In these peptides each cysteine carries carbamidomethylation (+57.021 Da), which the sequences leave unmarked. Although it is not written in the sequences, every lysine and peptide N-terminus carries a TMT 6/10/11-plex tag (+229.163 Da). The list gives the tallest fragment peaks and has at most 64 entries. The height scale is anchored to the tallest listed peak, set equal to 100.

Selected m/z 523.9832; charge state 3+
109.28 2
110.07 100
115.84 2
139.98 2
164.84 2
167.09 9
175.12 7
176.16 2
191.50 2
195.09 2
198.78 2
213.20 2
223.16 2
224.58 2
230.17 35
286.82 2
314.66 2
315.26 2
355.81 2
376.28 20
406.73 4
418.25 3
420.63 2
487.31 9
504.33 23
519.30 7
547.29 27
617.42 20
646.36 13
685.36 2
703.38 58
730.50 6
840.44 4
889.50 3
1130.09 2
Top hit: STEVGHLIQK (almost certain, 99%)
Error: -0.9 ppm | Bonds covered: 8 of 9 | Specificity: one end was not made by the enzyme | Residues whose order the peaks leave open: S1-T2
Explained peaks: imm. H (110.07) | b5 (703.38) | whole tag (230.17) | b3 (547.29) | y2 (504.33) | y1 (376.28) | y3 (617.42) | b4 (646.36) | GH-CO internal (167.09) | y2-NH3 (487.31) | a3 (519.30) | y4 (730.50) | b6 (840.44) | b2 (418.25) | GH internal (195.09) | b5-H2O (685.36)

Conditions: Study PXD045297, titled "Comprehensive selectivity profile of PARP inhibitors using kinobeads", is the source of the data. Sample source (organism): Homo sapiens. Conditions of this sample: material: lysate mix of HEK293, K-562, HepG2 cells and placenta; method: kinobeads pull-down, TMT labelled. The digesting enzyme was trypsin.